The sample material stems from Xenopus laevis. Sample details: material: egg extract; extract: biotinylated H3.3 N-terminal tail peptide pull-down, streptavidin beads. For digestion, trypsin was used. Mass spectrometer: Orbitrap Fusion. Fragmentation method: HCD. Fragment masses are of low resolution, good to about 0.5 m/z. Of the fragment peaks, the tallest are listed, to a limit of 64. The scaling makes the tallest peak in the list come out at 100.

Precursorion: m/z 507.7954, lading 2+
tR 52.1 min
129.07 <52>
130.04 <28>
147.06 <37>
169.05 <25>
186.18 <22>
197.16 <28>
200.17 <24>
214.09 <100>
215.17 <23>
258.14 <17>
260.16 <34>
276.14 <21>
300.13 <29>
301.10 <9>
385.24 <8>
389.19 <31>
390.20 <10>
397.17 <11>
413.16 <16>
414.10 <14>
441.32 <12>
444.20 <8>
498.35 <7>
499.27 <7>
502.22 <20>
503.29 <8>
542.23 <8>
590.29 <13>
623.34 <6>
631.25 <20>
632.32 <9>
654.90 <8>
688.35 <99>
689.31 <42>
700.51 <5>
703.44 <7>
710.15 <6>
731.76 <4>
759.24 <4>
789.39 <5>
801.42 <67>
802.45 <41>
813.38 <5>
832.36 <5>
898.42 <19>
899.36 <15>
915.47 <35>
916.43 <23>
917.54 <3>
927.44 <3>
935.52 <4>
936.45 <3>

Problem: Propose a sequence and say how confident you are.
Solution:
1) VNIGEILEK: 99%

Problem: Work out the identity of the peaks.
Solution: 129.07 (y1-H2O), 147.06 (y1), 186.18 (a2), 197.16 (b2-NH3), 214.09 (b2), 258.14 (y2-H2O), 276.14 (y2), 389.19 (y3), 390.20 (y3 M+1), 502.22 (y4), 503.29 (y4 M+1), 631.25 (y5), 632.32 (y5 M+1), 688.35 (y6), 689.31 (y6 M+1), 801.42 (y7), 802.45 (y7 M+1), 898.42 (y8-NH3), 915.47 (y8), 916.43 (y8 M+1)

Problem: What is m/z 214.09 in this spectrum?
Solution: m/z 214.09 is labelled b2, which refers to the first 2 residues (VN), charge 1+.

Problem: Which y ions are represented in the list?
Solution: y1, y2, y3, y4, y5, y6, y7 and y8.